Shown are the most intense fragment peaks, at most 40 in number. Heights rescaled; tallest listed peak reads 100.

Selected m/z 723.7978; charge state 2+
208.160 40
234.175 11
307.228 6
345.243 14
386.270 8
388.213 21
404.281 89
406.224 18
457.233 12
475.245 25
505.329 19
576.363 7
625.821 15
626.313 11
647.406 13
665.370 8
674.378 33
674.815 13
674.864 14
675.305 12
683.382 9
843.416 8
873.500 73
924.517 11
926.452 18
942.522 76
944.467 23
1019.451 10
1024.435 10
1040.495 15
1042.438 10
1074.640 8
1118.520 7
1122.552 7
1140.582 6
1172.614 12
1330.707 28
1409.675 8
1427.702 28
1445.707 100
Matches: {"K(+4.03)VLS(+79.97)DS(+79.97)EDEEK(+4.03)": "50%"}
Observed mass: 1445.581 Da
What each peak is: {"parent-H3PO4²⁺": 674.815}

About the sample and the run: The biological material was derived from Homo sapiens. The digest was prepared with trypsin. Spectra were acquired on Q Exactive HF-X. The software merged each recognised isotope cluster into one peak at charge 1.